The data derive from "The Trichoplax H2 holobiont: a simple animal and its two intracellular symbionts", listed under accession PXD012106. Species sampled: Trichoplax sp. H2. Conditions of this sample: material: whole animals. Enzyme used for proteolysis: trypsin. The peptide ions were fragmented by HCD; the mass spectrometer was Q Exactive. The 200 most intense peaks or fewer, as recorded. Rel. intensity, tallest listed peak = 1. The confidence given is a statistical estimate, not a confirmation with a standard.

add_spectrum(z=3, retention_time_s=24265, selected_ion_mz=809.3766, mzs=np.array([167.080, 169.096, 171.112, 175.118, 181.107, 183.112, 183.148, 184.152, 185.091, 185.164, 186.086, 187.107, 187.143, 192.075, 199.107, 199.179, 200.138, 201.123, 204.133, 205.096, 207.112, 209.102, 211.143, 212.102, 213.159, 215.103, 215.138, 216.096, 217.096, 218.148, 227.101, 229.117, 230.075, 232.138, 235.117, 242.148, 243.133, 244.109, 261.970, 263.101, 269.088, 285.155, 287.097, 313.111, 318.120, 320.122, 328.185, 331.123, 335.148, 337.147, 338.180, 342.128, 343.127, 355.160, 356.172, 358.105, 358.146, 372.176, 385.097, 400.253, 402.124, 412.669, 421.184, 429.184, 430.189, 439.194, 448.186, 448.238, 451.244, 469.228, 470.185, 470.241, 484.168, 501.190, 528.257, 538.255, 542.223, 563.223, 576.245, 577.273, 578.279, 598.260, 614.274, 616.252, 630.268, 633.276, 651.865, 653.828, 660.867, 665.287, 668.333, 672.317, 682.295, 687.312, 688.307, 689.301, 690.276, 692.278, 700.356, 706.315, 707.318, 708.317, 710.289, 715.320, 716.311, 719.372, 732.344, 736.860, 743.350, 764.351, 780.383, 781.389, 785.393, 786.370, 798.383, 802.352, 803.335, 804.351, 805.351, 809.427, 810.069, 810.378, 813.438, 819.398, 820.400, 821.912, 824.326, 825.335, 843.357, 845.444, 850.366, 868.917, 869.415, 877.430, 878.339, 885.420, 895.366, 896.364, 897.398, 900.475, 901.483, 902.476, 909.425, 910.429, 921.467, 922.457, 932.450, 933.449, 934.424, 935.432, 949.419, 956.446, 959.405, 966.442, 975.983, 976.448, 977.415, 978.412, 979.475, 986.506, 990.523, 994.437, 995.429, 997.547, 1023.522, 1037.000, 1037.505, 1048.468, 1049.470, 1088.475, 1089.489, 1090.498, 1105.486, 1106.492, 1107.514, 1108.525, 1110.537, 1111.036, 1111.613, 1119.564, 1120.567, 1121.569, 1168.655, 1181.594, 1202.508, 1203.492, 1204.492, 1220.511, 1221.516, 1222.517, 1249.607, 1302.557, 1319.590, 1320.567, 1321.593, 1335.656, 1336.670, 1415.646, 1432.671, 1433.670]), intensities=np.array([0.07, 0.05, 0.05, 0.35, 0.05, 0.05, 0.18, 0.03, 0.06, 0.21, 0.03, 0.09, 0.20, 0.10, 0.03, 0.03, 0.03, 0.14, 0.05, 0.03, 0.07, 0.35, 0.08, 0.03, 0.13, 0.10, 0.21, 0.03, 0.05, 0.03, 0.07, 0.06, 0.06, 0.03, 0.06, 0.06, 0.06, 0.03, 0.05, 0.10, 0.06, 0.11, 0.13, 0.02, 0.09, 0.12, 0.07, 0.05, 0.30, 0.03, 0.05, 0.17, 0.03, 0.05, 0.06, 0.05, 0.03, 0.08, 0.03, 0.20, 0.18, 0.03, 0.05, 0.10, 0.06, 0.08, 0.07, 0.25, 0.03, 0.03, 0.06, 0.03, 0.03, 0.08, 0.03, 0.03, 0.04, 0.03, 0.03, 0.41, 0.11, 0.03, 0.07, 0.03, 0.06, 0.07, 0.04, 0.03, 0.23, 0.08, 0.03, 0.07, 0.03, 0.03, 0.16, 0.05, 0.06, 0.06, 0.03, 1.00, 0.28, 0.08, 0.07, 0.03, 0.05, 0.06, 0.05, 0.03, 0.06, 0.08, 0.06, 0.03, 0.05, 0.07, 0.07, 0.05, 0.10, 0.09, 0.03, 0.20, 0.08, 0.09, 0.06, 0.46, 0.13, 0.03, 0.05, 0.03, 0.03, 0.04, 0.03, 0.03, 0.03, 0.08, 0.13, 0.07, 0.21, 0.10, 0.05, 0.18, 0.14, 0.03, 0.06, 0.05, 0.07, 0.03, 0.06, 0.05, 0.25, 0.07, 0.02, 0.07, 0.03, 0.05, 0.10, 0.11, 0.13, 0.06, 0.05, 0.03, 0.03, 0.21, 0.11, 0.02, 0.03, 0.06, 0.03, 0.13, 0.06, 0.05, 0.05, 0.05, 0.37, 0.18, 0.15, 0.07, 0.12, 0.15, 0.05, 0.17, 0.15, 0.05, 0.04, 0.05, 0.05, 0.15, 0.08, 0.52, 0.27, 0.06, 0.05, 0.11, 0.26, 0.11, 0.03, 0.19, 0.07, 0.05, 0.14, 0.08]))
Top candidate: FDGFGWNAVIVDGNDIEELC[Carbamidomethyl]R
How sure: almost certain, 99%
Matched intensity: 53%; Bonds covered: 16 of 20
Interpreted peaks: internal AV = 171.112, y1 = 175.118, internal VI-CO = 185.164, internal NA = 186.086, internal VD-CO = 187.107, internal DI-CO = 201.123, internal GF = 205.096, internal VI = 213.159, internal VD = 215.103, internal IE-CO = 215.138, internal DI = 229.117, internal ND = 230.075, internal IE = 243.133, internal GW = 244.109, b2 = 263.101, internal NAV = 285.155, internal DGN = 287.097, y2-NH3 = 318.120, b3 = 320.122, internal IVD = 328.185, y2 = 335.148, internal GWN = 358.146, internal IEE = 372.176, internal DGND = 402.124, internal GWNA = 429.184, internal GWNA isotope = 430.189, y4 = 577.273, y4 isotope = 578.279, a6 = 682.295, y5-H2O = 688.307, b6-H2O = 692.278, y5 = 706.315, y5 isotope = 707.318, y5 2nd isotope = 708.317, b6 = 710.289, y6 = 819.398, y6 isotope = 820.400, b7 = 824.326, b7 isotope = 825.335, b8-NH3 = 878.339, b8 = 895.366, b8 isotope = 896.364, y7 = 934.424, y7 isotope = 935.432, a9 = 966.442, b9-NH3 = 977.415, b9-NH3 isotope = 978.412, b9 = 994.437, y8 = 1048.468, y8 isotope = 1049.470, b10-NH3 = 1090.498, y9 = 1105.486, y9 isotope = 1106.492, b10 = 1107.514, b10 isotope = 1108.525, y10-H2O = 1202.508, y10-NH3 = 1203.492, y10-NH3 isotope = 1204.492, y10 = 1220.511, y10 isotope = 1221.516, y10 2nd isotope = 1222.517, y11-NH3 = 1302.557, y11 = 1319.590, y12-NH3 = 1415.646, y12 = 1432.671, y12 isotope = 1433.670